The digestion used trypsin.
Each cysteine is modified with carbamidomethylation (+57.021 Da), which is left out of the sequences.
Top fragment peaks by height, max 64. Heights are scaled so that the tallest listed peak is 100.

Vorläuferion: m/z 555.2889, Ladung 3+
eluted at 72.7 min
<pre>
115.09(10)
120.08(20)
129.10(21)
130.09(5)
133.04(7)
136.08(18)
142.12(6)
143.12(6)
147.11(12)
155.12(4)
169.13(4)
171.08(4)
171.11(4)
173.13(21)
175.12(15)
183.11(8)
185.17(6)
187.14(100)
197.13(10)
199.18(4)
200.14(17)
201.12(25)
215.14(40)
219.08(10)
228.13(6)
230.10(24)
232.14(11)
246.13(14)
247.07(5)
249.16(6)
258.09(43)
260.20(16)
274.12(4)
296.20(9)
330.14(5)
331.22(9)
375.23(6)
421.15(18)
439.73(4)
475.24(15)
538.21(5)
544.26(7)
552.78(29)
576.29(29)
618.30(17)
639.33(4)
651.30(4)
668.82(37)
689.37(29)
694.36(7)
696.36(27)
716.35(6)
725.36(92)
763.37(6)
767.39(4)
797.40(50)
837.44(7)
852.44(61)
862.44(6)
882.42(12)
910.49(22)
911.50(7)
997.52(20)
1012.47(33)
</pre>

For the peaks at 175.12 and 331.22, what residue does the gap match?
A gap of 156.10 fits arginine (R), residue mass 156.10.

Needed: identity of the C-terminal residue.
R, arginine.

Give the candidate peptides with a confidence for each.
TILTMPETMSVERR
Confidence: high

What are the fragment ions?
{"y1": 175.12, "a2": 187.14, "b2-H2O": 197.13, "b2": 215.14, "y2": 331.22, "y7++": 439.73, "y9-NH3++": 544.26, "y9++": 552.78, "y10++": 618.30, "y11++": 668.82, "y12-H2O++": 716.35, "y12++": 725.36}
Further peaks fit a co-eluting peptide: LSITGTYDLK (2+, m/z 555.81): y1 147.11, b2 201.12, y2 260.20, y3 375.23, y5 639.33, y6 696.36, y7 797.40, y8 910.49, y9 997.52